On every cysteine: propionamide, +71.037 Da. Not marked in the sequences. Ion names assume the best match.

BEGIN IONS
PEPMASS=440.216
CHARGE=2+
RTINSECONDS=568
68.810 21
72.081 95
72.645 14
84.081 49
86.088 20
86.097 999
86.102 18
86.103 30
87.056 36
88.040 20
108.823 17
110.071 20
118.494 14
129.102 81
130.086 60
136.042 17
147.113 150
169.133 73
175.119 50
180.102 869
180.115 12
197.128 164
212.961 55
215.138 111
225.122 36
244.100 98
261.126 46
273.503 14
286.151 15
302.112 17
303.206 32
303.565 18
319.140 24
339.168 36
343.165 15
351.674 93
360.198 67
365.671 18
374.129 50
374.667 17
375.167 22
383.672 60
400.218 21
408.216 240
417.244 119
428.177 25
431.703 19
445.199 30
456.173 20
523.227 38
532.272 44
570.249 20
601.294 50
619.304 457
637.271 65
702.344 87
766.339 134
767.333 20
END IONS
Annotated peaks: imm V at 72.081, imm K-NH3 at 84.081, imm L/I at 86.097, imm N at 87.056, imm D at 88.040, y1-H2O at 129.102, y1-NH3 at 130.086, y1 at 147.113, b2-CH4SO at 197.128, b2 at 261.126, y3 at 303.206, y7-CH4SO²⁺ at 351.674, int. SDNG at 374.129, y7-H2O²⁺ at 374.667, y7²⁺ at 383.672, y4-NH3 at 400.218, precursor-CH4SO²⁺ at 408.216, y4 at 417.244, precursor-NH3²⁺ at 431.703, y5 at 532.272, b6-CH4SO at 570.249, y6-H2O at 601.294, y6 at 619.304, y7-CH4SO at 702.344, y7 at 766.339
Ranked matches:
1) LM[+15.9949]SDNGVK	99%
Mods: oxidation on M2; Measured neutral mass: 878.417 Da

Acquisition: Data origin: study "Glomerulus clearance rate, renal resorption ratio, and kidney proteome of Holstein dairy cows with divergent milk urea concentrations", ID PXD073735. In terms of species, the sample is from Bos taurus. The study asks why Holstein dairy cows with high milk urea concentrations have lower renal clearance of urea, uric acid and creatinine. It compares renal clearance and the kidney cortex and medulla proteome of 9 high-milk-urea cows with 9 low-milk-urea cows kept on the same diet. Conditions of this sample: strain: German Holstein; material: kidney cortex and medulla; medium: total mixed ration, 15% crude protein. Proteins were subjected to digestion with trypsin. Source instrument: Q Exactive HF.